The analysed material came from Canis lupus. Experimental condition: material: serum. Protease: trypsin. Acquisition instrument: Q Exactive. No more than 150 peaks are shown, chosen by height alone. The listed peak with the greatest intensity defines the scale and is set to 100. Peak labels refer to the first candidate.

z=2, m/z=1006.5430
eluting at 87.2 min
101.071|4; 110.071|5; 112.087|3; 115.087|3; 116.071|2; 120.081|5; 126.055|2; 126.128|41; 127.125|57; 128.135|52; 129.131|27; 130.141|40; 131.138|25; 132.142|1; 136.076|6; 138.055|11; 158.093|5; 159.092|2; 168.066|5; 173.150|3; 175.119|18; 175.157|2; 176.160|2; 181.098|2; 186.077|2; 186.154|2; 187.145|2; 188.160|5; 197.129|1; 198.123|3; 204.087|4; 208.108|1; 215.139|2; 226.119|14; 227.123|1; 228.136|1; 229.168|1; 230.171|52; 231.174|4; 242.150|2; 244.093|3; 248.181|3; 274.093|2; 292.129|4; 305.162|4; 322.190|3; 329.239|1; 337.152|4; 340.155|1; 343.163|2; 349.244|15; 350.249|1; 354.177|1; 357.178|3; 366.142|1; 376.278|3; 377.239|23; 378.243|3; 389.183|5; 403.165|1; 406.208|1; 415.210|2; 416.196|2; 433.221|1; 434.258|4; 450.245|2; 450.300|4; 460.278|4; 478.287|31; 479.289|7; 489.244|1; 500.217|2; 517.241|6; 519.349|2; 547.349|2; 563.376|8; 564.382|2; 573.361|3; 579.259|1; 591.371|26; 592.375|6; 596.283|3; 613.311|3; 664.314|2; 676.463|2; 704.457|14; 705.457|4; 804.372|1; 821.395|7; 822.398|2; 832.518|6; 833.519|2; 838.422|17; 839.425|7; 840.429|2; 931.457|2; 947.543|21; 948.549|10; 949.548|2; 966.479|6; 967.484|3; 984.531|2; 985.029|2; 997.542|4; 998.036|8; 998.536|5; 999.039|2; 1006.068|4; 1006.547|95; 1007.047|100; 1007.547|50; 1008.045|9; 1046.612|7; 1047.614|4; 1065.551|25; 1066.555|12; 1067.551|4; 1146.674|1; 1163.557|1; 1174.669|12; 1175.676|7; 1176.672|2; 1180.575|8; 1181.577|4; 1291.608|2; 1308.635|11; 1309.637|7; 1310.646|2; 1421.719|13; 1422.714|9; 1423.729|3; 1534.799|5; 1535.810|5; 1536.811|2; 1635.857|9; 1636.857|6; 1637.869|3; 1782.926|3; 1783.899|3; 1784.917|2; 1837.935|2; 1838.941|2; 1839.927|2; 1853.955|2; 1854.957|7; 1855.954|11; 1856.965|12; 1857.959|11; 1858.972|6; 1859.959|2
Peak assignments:
m/z 175.119: y1
m/z 322.190: y2
m/z 450.245: y3
m/z 613.311: y4
m/z 838.422: y6
m/z 966.479: y7
m/z 1065.551: y8
m/z 1180.575: y9
m/z 1308.635: y10
m/z 1421.719: y11
m/z 1534.799: y12
m/z 1635.857: y13
m/z 377.239: b1
m/z 478.287: b2
m/z 591.371: b3
m/z 704.457: b4
m/z 832.518: b5
m/z 947.543: b6
m/z 1046.612: b7
m/z 1174.669: b8
m/z 158.093: y1-NH3
m/z 305.162: y2-NH3
m/z 433.221: y3-NH3
m/z 596.283: y4-NH3
m/z 821.395: y6-NH3
m/z 1163.557: y9-NH3
m/z 1291.608: y10-NH3
m/z 460.278: b2-H2O
m/z 573.361: b3-H2O
m/z 349.244: a1
m/z 563.376: a3
m/z 676.463: a4
m/z 1146.674: a8
m/z 997.542: precursor-H2O++
m/z 998.036: precursor-NH3++
m/z 1006.547: precursor++
m/z 187.145: int. TI-CO
m/z 197.129: int. TI-H2O
m/z 198.123: int. QP-CO
m/z 215.139: int. TI
m/z 226.119: int. QP
m/z 228.136: int. VQ
m/z 242.150: int. IQ
m/z 244.093: int. QD
m/z 292.129: int. QY
m/z 343.163: int. QDV
m/z 354.177: int. QPQ
m/z 357.178: int. IQD
m/z 389.183: int. PQY
m/z 517.241: int. QPQY
m/z 664.314: int. PQYQF
m/z 101.071: Imm-Q
m/z 112.087: Imm-R-NH3
m/z 120.081: Imm-F
m/z 136.076: Imm-Y
m/z 230.171: cleaved tag
m/z 126.128: tag reporter
m/z 127.125: tag reporter
m/z 128.135: tag reporter
m/z 129.131: tag reporter
m/z 130.141: tag reporter
m/z 131.138: tag reporter
m/z 132.142: tag reporter 13C
m/z 227.123: int. QP 13C
m/z 231.174: cleaved tag 13C
m/z 350.249: a1 13C
m/z 378.243: b1 13C
m/z 479.289: b2 13C
m/z 564.382: a3 13C
m/z 592.375: b3 13C
m/z 705.457: b4 13C
m/z 822.398: y6-NH3 13C
m/z 833.519: b5 13C
m/z 839.425: y6 13C
m/z 840.429: y6 13C2
m/z 948.549: b6 13C
m/z 949.548: b6 13C2
m/z 967.484: y7 13C
m/z 998.536: precursor-NH3++ 13C
m/z 999.039: precursor-NH3++ 13C2
m/z 1007.047: precursor++ 13C
m/z 1007.547: precursor++ 13C2
m/z 1008.045: precursor++ 13C3
m/z 1047.614: b7 13C
m/z 1066.555: y8 13C
m/z 1067.551: y8 13C2
m/z 1175.676: b8 13C
m/z 1176.672: b8 13C2
m/z 1181.577: y9 13C
m/z 1309.637: y10 13C
m/z 1310.646: y10 13C2
m/z 1422.714: y11 13C
m/z 1423.729: y11 13C2
m/z 1535.810: y12 13C
m/z 1536.811: y12 13C2
m/z 1636.857: y13 13C
m/z 1637.869: y13 13C2
Possible sequences: {"(tmt)-FTIIQDVQPQYQFR": 0.99}
Chemical formula: C91[13C]4H143N22[15N]O25
Calculated mass: 2011.0730 Da
Mass error: -0.8 ppm
Bonds covered: 12 of 13
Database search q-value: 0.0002